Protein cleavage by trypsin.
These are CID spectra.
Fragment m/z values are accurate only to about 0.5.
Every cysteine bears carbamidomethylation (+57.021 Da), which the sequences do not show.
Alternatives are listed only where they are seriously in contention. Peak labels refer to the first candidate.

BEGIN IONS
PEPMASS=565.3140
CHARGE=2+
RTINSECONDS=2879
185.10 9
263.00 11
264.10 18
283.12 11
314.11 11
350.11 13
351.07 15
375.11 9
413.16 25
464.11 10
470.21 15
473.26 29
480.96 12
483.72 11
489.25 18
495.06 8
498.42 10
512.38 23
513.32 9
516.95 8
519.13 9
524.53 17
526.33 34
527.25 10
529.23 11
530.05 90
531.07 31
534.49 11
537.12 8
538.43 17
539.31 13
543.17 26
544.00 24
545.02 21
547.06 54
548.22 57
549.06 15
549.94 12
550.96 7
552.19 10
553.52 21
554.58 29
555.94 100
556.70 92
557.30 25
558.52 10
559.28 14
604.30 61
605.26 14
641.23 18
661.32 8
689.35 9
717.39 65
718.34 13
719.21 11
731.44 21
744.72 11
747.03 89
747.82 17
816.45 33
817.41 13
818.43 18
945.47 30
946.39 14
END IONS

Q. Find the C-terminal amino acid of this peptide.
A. Arginine (R)

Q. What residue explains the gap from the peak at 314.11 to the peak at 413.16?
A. The separation is 99.05, consistent with valine (V) at residue mass 99.07.

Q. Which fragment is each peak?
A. 375.11 y3 +SIR; 489.25 y4 +N; 604.30 y5 +D; 717.39 y6 +L; 816.45 y7 +V; 945.47 y8 +E; 473.26 y8^2; 530.05 y9^2 +L; 185.10 b2 +AL; 314.11 b3 +E; 413.16 b4 +V; 526.33 b5 +L; 555.94 parent-H2O^2; 527.25 b5 13C; 605.26 y5 13C; 718.34 y6 13C; 817.41 y7 13C; 946.39 y8 13C

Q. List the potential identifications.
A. ALEVLDNSIR (confidence 99%)

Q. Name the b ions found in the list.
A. b2, b3, b4 and b5.